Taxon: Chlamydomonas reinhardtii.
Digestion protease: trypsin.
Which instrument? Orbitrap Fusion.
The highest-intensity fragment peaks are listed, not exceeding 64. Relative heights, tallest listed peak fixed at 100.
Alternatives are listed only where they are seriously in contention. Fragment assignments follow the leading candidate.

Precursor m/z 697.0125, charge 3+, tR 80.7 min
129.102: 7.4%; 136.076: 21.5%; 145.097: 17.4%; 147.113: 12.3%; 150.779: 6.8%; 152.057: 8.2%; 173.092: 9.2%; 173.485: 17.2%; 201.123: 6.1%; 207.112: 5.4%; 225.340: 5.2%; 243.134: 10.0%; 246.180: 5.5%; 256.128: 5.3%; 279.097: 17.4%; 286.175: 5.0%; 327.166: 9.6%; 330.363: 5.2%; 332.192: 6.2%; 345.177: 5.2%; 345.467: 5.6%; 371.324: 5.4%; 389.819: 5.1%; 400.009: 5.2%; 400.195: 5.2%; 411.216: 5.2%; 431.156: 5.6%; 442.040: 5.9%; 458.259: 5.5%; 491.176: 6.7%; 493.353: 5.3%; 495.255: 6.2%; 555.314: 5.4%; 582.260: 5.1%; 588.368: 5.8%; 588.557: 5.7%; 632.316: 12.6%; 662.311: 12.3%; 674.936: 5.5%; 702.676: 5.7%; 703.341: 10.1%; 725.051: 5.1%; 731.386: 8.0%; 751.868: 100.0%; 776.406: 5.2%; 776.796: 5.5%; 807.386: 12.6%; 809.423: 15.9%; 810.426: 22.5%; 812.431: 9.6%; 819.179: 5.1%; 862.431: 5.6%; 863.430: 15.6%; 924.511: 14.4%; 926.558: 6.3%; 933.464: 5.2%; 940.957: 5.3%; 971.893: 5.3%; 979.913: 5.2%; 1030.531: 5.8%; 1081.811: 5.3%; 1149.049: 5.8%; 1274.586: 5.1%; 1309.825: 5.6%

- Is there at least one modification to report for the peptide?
  Negative.

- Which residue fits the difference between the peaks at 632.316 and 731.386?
  The difference is 99.070, which corresponds to valine (V), residue mass 99.068.

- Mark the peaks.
  y1+ +K: 147.113
y3+ +GQ: 332.192
y4+ +Y: 495.255
y5+ +H: 632.316
y6+ +V: 731.386
y9+ +DAI: 1030.531
y12++ +PYD: 703.341
y13++ +P: 751.868
b2+ +TA: 173.092
b4+ +TA: 345.177
b5+ +L: 458.259
y1-H2O+: 129.102
y14-H2O++: 807.386
b3-H2O+: 256.128
b4-H2O+: 327.166
a2+: 145.097
int(LE): 243.134
int(YD): 279.097
int(TAL): 286.175
int(VHY): 400.195
int(PYDD): 491.176
immonium Y: 136.076

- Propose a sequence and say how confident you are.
  1) TATALEPPYDDAIVHYGQK | 99%

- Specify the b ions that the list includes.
  b2, b4 and b5.